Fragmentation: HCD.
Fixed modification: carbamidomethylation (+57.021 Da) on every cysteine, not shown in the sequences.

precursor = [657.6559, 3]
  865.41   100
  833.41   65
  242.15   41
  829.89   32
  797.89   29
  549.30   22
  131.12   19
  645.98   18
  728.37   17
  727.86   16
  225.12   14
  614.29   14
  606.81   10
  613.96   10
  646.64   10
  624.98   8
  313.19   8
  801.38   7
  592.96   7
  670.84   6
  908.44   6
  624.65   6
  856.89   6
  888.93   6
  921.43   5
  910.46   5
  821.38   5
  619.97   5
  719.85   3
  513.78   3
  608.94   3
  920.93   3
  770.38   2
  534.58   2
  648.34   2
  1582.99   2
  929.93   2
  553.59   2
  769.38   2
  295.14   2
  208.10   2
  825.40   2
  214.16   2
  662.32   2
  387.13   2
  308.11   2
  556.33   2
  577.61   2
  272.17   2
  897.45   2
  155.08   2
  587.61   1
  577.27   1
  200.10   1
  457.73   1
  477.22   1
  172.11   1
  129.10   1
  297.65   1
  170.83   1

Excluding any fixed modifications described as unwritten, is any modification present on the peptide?
Yes: oxidation on M5.

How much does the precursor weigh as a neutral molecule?
(m/z − 1.00728) × 3 = 1969.946 Da.

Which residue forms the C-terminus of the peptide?
R (arginine).

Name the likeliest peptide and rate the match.
LQAGM[Oxidation]NQDAVQNERQPR
Assignment confidence: confident, 99%

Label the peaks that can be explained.
865.41,y15(2+)
833.41,y15-CH4SO(2+)
242.15,b2
829.89,y14(2+)
797.89,y14-CH4SO(2+)
549.30,y9(2+)
728.37,y12(2+)+i
727.86,y12(2+)
225.12,b2-NH3
606.81,y10(2+)
313.19,b3
801.38,y13(2+)
670.84,y11(2+)
856.89,y15-NH3(2+)
921.43,y16-NH3(2+)+i
910.46,y7-NH3
821.38,y14-NH3(2+)
513.78,y8(2+)
920.93,y16-NH3(2+)
553.59,y14(3+)
214.16,a2
662.32,y11-NH3(2+)
556.33,y4
272.17,y2
577.27,y15(3+)
200.10,int. QA
172.11,int. QA-CO